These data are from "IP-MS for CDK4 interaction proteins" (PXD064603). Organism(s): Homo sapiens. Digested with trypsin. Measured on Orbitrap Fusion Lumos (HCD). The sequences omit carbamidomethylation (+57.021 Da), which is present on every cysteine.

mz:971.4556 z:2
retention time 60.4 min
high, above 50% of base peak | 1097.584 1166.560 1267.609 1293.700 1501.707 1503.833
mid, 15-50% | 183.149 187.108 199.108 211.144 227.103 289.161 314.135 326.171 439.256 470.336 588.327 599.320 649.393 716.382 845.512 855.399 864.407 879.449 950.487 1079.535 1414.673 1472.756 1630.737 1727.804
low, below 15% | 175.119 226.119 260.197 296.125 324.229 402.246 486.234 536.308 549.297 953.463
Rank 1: DVPESFTSEAYQWLNR
Confidence: 0.99
Alternative assignments: none close
Mods: none; Molecular formula: C87H124N22O29; Mass error: +3.2 ppm; Bond coverage: 14 of 15; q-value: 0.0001; Residues whose order the peaks leave open: D1-V2
Peak assignments: {"y1": 175.119, "a2": 187.108, "int. PE-CO": 199.108, "int. PE": 227.103, "y2": 289.161, "int. PES-H2O": 296.125, "int. PES": 314.135, "int. VPE": 326.171, "y3": 402.246, "y4": 588.327, "y5": 716.382, "y14-H2O(2+)": 855.399, "y14(2+)": 864.407, "y6": 879.449, "y7": 950.487, "y8": 1079.535, "y9": 1166.560, "y10": 1267.609, "y11": 1414.673, "y12": 1501.707, "y13": 1630.737, "y14": 1727.804}